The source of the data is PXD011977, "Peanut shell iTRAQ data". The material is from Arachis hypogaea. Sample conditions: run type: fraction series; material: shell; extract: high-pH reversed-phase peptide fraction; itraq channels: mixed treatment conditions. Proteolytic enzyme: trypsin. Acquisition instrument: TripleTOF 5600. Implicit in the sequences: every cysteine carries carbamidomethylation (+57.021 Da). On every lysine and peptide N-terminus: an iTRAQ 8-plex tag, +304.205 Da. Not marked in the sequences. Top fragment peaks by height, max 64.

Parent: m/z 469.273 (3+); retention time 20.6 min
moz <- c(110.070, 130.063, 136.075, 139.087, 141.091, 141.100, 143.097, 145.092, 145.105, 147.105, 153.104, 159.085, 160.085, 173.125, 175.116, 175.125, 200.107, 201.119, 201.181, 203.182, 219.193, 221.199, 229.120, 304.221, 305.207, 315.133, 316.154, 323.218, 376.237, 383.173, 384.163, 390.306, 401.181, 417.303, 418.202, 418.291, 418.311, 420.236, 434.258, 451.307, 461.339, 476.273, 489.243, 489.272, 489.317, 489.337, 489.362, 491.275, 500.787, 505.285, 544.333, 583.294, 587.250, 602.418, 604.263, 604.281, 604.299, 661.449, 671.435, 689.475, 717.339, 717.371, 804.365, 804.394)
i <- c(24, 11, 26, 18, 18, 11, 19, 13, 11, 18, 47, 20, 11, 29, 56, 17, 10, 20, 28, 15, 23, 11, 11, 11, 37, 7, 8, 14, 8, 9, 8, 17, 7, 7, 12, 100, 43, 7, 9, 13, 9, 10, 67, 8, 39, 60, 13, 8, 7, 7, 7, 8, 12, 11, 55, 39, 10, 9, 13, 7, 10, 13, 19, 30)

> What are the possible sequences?
IALSIDAQDR
Estimated probability: 99%

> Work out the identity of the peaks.
y1	175.116
a1	390.306
y3-NH3	401.181
y3	418.202
b1	418.291
a2	461.339
y4	489.243
b2	489.337
y5-NH3	587.250
b3	602.418
y5	604.263
b4-H2O	671.435
y6	717.339
y7	804.394

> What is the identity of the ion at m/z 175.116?
m/z 175.116, ion y1, the last residue (R), charge 1+.

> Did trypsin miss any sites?
There are none.

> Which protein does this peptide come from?
T-complex protein 1 subunit gamma (Ahy_B05g074222, A0A444YY87), residues 138 to 147.